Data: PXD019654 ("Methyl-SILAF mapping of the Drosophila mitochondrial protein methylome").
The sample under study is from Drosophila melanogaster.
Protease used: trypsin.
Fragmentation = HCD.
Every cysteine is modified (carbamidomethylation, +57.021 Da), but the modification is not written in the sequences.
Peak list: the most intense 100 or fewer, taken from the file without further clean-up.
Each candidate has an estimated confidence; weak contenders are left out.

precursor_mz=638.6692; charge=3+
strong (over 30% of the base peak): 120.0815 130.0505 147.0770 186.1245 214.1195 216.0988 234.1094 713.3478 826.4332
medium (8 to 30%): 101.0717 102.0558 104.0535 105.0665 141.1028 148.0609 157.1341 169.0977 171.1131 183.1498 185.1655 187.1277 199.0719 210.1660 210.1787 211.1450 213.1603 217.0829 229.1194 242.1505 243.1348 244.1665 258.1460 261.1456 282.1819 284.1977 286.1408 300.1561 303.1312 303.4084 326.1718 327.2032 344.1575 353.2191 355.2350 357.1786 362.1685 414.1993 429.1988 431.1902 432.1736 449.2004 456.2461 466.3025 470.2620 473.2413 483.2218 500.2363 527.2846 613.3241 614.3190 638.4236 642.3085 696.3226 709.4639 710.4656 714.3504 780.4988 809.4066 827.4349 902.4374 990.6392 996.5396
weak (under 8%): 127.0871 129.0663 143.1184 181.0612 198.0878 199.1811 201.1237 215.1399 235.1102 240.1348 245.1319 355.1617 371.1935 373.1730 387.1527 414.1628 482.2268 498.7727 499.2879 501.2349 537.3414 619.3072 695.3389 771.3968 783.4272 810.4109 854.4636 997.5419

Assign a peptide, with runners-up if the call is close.
- NVLEADALLGAIDGISQSQ [confident]

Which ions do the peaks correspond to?
a2 at 186.1245 | y2 at 234.1094 | y1 at 147.0770 | b2 at 214.1195 | y2-H2O at 216.0988 | y1-NH3 at 130.0505 | b7 at 713.3478 | b8 at 826.4332 | y2-NH3 at 217.0829 | b3 at 327.2032 | y4 at 449.2004 | internal-IDG at 286.1408 | b7-NH3 at 696.3226 | y3-H2O at 344.1575 | internal-VL-CO at 185.1655 | internal-LE at 243.1348 | internal-GAID at 357.1786 | b8-NH3 at 809.4066 | Imm-Q at 101.0717 | internal-SQS at 303.1312 | internal-ID at 229.1194 | Imm-E at 102.0558 | internal-LG at 171.1131 | b6 at 642.3085 | b8 13C at 827.4349 | internal-GIS at 258.1460 | b5 at 527.2846 | y3 at 362.1685 | y4-H2O at 431.1902 | b10 at 996.5396 | b4 at 456.2461 | internal-LLG at 284.1977 | internal-ALLG at 355.2350 | internal-VL at 213.1603 | internal-DAL at 300.1561 | b7 13C at 714.3504 | y4-NH3 at 432.1736 | internal-LEAD at 429.1988 | a2 13C at 187.1277 | internal-LGA at 242.1505 | a6 at 614.3190 | y2 13C at 235.1102 | a5 at 499.2879 | internal-LG-CO at 143.1184 | y6 at 619.3072 | internal-DGIS at 373.1730 | b8-NH3 13C at 810.4109 | internal-EADA at 387.1527 | internal-GIS-H2O at 240.1348 | internal-ADAL at 371.1935 | internal-IS at 201.1237 | b7-H2O at 695.3389 | b10 13C at 997.5419 | y1-H2O at 129.0663 | internal-LE-CO at 215.1399

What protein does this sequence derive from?
AT02348p (UQCR-C2, Q9VV75), residues 391 to 409.

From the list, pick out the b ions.
b2, b3, b4, b5, b6, b7, b8 and b10.

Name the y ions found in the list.
y1, y2, y3, y4 and y6.